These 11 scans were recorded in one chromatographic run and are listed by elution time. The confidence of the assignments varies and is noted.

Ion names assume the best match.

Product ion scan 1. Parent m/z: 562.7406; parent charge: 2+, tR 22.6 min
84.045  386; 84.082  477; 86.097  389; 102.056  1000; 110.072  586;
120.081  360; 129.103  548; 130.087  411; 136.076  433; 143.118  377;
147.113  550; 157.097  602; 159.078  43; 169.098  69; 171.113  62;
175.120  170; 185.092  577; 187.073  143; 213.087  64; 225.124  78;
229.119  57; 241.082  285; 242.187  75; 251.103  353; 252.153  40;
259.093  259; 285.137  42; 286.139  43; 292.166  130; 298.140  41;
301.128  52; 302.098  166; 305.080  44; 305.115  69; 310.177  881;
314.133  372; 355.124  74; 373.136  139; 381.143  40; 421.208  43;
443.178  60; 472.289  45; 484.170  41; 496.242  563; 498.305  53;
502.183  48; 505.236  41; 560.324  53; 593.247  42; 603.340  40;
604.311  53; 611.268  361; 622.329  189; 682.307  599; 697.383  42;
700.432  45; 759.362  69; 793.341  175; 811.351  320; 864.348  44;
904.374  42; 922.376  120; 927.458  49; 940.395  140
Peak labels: 147.113 [y1], 310.177 [y2], 496.242 [y4], 611.268 [y5], 682.307 [y6], 811.351 [y7], 940.395 [y8], 185.092 [b2], 314.133 [b3], 443.178 [b4], 129.103 [y1-H2O], 130.087 [y1-NH3], 292.166 [y2-H2O], 421.208 [y3-H2O], 793.341 [y7-H2O], 922.376 [y8-H2O], 157.097 [a2], 286.139 [a3], 159.078 [internal AD-CO], 187.073 [internal AD], 229.119 [internal VE], 241.082 [internal EE-H2O], 259.093 [internal EE], 302.098 [internal DGE], 373.136 [internal EADG], 84.045 [Imm-E-H2O], 84.082 [Imm-K-NH3], 102.056 [Imm-E], 136.076 [Imm-Y]
Proposed peptide: [Formyl]-GVEEADGEYK (high)
Mods: formylation on the N-terminus
Calculated monoisotopic mass: 1123.4669 Da
Organism: Sordaria macrospora
Neutral mass: 1123.467 Da

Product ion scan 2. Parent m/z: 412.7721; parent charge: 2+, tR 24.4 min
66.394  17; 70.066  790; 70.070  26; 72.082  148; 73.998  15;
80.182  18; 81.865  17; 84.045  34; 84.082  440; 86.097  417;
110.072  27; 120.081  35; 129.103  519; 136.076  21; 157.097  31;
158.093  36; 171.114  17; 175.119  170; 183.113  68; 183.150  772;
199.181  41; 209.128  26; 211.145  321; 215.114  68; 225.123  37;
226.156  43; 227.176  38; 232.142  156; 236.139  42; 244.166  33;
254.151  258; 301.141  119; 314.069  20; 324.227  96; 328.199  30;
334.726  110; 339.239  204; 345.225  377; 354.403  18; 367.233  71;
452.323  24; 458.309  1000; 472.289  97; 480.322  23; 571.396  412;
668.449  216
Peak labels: 175.119 [y1], 232.142 [y2], 345.225 [y3], 458.309 [y4], 571.396 [y5], 668.449 [y6], 334.726 [y6^2], 157.097 [b1], 254.151 [b2], 367.233 [b3], 480.322 [b4], 158.093 [y1-NH3], 215.114 [y2-NH3], 328.199 [y3-NH3], 236.139 [b2-H2O], 129.103 [a1], 226.156 [a2], 339.239 [a3], 452.323 [a4], 171.114 [internal IG], 183.150 [internal PI-CO], 199.181 [internal II-CO], 211.145 [internal PI], 227.176 [internal II], 324.227 [internal PII], 70.066 [Imm-P], 84.082 [Imm-K-NH3], 86.097 [Imm-L/I]
Proposed peptide: [Formyl]-KPIIIGR (moderate); else K[Formyl]PIIIGR (very low)
The site of the modification is ambiguous.
Organism: Sordaria macrospora
Neutral mass: 823.530 Da

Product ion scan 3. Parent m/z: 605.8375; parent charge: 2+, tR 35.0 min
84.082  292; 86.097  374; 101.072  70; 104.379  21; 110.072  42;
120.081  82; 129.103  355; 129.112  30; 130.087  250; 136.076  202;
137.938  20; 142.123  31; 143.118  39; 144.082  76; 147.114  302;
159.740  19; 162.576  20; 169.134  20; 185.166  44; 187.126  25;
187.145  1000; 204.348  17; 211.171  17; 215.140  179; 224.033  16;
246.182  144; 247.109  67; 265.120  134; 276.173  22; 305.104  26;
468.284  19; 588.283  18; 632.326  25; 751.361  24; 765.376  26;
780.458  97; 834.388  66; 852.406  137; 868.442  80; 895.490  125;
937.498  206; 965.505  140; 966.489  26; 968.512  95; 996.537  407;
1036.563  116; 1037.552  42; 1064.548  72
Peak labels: 147.114 [y1], 246.182 [y2], 895.490 [y8], 996.537 [y9], 215.140 [b2], 765.376 [b7], 852.406 [b8], 129.103 [y1-H2O], 130.087 [y1-NH3], 187.145 [a2], 84.082 [Imm-K-NH3], 86.097 [Imm-L/I], 101.072 [Imm-Q]
Proposed peptide: TLTDAQISIVK, carrying a sodium ion in place of a proton (+21.982 Da) at an undetermined site (high)
Organism: Sordaria macrospora
Neutral mass: 1209.660 Da

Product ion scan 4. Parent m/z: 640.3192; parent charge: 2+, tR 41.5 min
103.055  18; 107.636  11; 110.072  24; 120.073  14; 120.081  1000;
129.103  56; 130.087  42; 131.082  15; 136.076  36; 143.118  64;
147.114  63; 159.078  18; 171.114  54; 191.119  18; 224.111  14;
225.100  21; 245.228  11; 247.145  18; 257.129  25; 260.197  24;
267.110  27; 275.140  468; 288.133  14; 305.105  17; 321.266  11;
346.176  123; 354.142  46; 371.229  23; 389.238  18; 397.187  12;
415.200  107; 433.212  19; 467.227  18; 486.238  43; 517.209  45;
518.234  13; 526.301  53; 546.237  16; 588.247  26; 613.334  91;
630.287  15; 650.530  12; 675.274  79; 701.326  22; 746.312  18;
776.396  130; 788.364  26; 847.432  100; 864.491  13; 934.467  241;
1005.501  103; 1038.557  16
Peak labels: 147.114 [y1], 260.197 [y2], 389.238 [y3], 526.301 [y4], 613.334 [y5], 776.396 [y6], 847.432 [y7], 934.467 [y8], 1005.501 [y9], 275.140 [b2], 346.176 [b3], 433.212 [b4], 129.103 [y1-H2O], 130.087 [y1-NH3], 371.229 [y3-H2O], 257.129 [b2-H2O], 415.200 [b4-H2O], 486.238 [b5-H2O], 247.145 [a2], 131.082 [internal AS-CO], 159.078 [internal AS], 225.100 [internal SH], 267.110 [internal HE], 354.142 [internal SHE], 467.227 [internal SHEL], 517.209 [internal YSHE], 110.072 [Imm-H], 120.081 [Imm-F], 136.076 [Imm-Y]
Proposed peptide: [Formyl]-VFASAYSHELK (high)
Mods: formylation on the N-terminus
Calculated monoisotopic mass: 1278.6245 Da
Organism: Sordaria macrospora
Neutral mass: 1278.624 Da

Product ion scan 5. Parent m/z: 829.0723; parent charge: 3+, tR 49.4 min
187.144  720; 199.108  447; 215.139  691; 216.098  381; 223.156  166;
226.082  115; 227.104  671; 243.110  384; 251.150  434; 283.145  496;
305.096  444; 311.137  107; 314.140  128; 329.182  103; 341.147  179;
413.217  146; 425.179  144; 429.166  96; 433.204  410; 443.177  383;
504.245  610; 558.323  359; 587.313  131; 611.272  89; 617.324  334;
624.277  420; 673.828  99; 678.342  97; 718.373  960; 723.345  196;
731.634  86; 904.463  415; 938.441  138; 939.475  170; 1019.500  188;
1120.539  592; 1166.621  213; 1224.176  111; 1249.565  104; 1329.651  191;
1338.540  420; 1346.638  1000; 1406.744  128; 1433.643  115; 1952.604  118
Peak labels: 433.204 [y4], 504.245 [y5], 617.324 [y6], 718.373 [y7], 904.463 [y9], 1019.500 [y10], 1120.539 [y11], 1346.638 [y13], 673.828 [y13^2], 311.137 [b2], 425.179 [b3], 624.277 [b5], 723.345 [b6], 938.441 [b8], 283.145 [a2], 187.144 [internal TL-CO], 199.108 [internal PE-CO], 215.139 [internal TL], 216.098 [internal SQ], 227.104 [internal PE], 243.110 [internal NQ], 329.182 [internal SQL], 413.217 [internal NQAV], 443.177 [internal PETD]
Proposed peptide: FYNQAVSQLSPETDSVTLANGDK with an M+1 precursor (very high)
Mods: none
Calculated monoisotopic mass: 2483.1816 Da
Organism: Sordaria macrospora
Neutral mass: 2484.195 Da (M+1 peak)

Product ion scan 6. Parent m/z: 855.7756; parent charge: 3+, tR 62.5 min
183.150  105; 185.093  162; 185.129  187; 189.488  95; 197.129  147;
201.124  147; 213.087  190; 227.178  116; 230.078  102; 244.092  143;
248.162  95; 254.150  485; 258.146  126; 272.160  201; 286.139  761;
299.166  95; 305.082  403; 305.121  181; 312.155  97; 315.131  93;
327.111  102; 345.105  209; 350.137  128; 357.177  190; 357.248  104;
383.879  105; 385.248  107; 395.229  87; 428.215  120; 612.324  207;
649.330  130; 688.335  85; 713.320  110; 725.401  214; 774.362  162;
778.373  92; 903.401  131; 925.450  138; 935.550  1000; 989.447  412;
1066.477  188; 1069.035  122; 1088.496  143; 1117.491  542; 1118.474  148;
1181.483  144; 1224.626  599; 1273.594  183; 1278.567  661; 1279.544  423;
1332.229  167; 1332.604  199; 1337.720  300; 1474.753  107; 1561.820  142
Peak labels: 612.324 [y5], 725.401 [y6], 935.550 [y8], 1224.626 [y11], 1337.720 [y12], 1474.753 [y13], 1561.820 [y14], 1069.035 [y19^2], 286.139 [b3], 357.177 [b4], 428.215 [b5], 258.146 [a3], 254.150 [internal LAS-H2O], 272.160 [internal LAS], 350.137 [internal AYD], 385.248 [internal LLAS]
Proposed peptide: GDLAAYDLLASHISSDPLLAQHTR with an M+1 precursor (high)
Mods: none
Calculated monoisotopic mass: 2563.3031 Da
Organism: Sordaria macrospora
Neutral mass: 2564.305 Da (M+1 peak)

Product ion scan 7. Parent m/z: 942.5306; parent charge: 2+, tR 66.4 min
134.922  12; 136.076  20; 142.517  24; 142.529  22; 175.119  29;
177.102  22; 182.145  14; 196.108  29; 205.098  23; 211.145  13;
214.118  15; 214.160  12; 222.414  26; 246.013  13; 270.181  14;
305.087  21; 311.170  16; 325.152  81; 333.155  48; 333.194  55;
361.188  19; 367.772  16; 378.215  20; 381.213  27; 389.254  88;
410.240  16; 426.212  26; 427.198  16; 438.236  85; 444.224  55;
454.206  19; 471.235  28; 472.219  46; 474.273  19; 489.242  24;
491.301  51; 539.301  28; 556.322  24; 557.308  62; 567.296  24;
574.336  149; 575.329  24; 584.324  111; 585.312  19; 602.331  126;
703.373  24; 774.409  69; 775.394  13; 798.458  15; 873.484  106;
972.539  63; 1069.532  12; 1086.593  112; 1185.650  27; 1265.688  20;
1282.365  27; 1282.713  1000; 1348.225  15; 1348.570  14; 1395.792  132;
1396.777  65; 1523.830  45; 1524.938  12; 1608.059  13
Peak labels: 175.119 [y1], 389.254 [y3], 703.373 [y6], 774.409 [y7], 873.484 [y8], 972.539 [y9], 1086.593 [y10], 1185.650 [y11], 1282.713 [y12], 1395.792 [y13], 1523.830 [y14], 214.118 [b2], 361.188 [b3], 489.242 [b4], 602.331 [b5], 798.458 [b7], 557.308 [y5-H2O], 1265.688 [y12-NH3], 196.108 [b2-H2O], 471.235 [b4-H2O], 472.219 [b4-NH3], 584.324 [b5-H2O], 585.312 [b5-NH3], 333.194 [a3], 574.336 [a5], 177.102 [internal GF-CO], 205.098 [internal GF], 211.145 [internal LP], 270.181 [internal VVA], 311.170 [internal PVN], 333.155 [internal GFQ], 410.240 [internal PVNV]
Proposed peptide: [Formyl]-KGFQLPVNVVAQADLTR (moderate); else K[Formyl]GFQLPVNVVAQADLTR (very low)
The site of the modification is ambiguous.
Organism: Sordaria macrospora
Neutral mass: 1883.047 Da

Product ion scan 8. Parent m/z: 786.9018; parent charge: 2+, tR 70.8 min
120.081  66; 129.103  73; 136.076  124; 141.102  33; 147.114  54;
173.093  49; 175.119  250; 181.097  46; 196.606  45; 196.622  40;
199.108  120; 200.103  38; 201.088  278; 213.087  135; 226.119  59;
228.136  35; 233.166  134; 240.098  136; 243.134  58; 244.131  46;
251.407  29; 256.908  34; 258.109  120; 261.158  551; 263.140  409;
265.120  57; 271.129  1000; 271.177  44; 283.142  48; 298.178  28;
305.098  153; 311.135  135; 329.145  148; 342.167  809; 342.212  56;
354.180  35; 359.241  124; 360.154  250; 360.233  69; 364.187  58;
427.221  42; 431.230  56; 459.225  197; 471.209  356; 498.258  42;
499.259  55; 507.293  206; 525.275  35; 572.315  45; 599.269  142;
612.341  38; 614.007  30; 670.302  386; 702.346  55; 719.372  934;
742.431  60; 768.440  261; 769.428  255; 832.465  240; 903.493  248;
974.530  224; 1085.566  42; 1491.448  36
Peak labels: 147.114 [y1], 261.158 [y2], 507.293 [y4], 719.372 [y6], 832.465 [y7], 903.493 [y8], 974.530 [y9], 271.129 [b2], 342.167 [b3], 471.209 [b4], 599.269 [b5], 670.302 [b6], 129.103 [y1-H2O], 244.131 [y2-NH3], 342.212 [y3-H2O], 702.346 [y6-NH3], 1085.566 [y10-NH3], 243.134 [a2], 173.093 [internal AE-CO], 200.103 [internal QA], 201.088 [internal AE], 213.087 [internal PD], 240.098 [internal EQ-H2O], 258.109 [internal EQ], 311.135 [internal AEQ-H2O], 329.145 [internal AEQ], 360.154 [internal PDF], 459.225 [internal PDFV], 120.081 [Imm-F]
Proposed peptide: [Formyl]-ELAEQAALPDFVNK (high)
Mods: formylation on the N-terminus
Calculated monoisotopic mass: 1571.7831 Da
Organism: Sordaria macrospora
Neutral mass: 1571.789 Da

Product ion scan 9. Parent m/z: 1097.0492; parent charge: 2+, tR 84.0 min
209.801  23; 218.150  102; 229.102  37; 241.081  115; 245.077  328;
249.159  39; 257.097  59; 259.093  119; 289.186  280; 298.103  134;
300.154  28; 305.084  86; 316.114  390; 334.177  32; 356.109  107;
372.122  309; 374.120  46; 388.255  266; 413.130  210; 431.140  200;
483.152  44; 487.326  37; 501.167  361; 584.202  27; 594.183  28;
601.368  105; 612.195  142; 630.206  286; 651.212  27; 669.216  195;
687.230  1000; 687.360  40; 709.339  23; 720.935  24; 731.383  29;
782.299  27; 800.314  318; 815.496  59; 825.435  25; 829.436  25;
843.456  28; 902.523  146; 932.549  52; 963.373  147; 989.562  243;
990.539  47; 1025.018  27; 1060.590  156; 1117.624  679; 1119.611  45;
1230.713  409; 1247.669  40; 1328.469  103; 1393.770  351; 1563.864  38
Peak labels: 218.150 [y2], 289.186 [y3], 388.255 [y4], 487.326 [y5], 601.368 [y6], 815.496 [y8], 902.523 [y9], 989.562 [y10], 1060.590 [y11], 1117.624 [y12], 1230.713 [y13], 1393.770 [y14], 1563.864 [y16], 257.097 [b2], 372.122 [b3], 501.167 [b4], 630.206 [b5], 687.230 [b6], 800.314 [b7], 963.373 [b8], 483.152 [b4-H2O], 612.195 [b5-H2O], 669.216 [b6-H2O], 782.299 [b7-H2O], 229.102 [a2], 241.081 [internal EE-H2O], 245.077 [internal DE], 259.093 [internal EE], 298.103 [internal EEG-H2O], 300.154 [internal EGL], 316.114 [internal EEG], 334.177 [internal GLY], 356.109 [internal DEE-H2O], 374.120 [internal DEE], 431.140 [internal DEEG]
Proposed peptide: C[Pyro-carbamidomethyl]LDEEGLYLGASSTLNVVAAK (moderate)
Neutral mass: 2192.084 Da

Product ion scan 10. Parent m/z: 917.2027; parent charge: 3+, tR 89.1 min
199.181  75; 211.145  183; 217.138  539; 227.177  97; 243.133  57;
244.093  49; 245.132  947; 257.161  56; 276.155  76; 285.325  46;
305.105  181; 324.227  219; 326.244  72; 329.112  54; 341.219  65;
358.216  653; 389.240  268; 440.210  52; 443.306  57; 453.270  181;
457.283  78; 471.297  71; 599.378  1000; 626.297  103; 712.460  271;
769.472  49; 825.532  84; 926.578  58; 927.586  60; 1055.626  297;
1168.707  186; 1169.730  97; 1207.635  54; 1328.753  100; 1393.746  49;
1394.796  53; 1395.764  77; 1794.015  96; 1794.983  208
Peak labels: 276.155 [y2], 389.240 [y3], 599.378 [y5], 712.460 [y6], 825.532 [y7], 926.578 [y8], 1055.626 [y9], 1168.707 [y10], 1794.015 [y15], 245.132 [b2], 358.216 [b3], 471.297 [b4], 769.472 [b7], 217.138 [a2], 443.306 [a4], 199.181 [internal LL-CO], 211.145 [internal LP], 227.177 [internal LL], 243.133 [internal IE], 244.093 [internal DQ], 257.161 [internal AGK], 324.227 [internal LLP], 326.244 [internal LLV], 341.219 [internal LVQ], 440.210 [internal PVDQ], 453.270 [internal PLLE], 457.283 [internal MLLV], 626.297 [internal PVDQW], 927.586 [y8 iso1]
Proposed peptide: IMLLVQAGKPVDQWIETLLPLLEK with an M+2 precursor (high); else IMLLVQAGKPVDQ[Deamidated]WIETLLPLLEK with an M+1 precursor (very low)
The extra dalton could be deamidation or an isotope peak.
Mods: none
Calculated monoisotopic mass: 2746.5707 Da
Organism: Sordaria macrospora
Neutral mass: 2748.586 Da (M+2 peak)

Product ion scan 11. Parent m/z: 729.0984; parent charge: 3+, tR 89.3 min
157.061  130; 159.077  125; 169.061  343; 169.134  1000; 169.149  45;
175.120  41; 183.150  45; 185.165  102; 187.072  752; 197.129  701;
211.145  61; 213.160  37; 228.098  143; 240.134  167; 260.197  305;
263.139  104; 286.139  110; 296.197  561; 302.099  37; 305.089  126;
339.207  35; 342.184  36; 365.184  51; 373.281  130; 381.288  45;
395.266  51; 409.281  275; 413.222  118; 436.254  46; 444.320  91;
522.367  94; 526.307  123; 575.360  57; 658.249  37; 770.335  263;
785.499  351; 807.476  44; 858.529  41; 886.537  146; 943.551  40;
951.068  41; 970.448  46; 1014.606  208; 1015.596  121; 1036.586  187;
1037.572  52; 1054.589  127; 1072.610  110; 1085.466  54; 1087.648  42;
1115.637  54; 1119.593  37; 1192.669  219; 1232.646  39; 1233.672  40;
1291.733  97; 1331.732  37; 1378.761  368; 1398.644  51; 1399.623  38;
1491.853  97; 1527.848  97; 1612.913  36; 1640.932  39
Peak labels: -
Proposed peptide: none found
Neutral mass: 2184.273 Da

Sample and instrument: Species of origin: Sordaria macrospora. Sample details: genotype: wild type; medium: SWG medium. Proteins were subjected to digestion with trypsin. MS instrument: Q Exactive HF | fragmentation: HCD.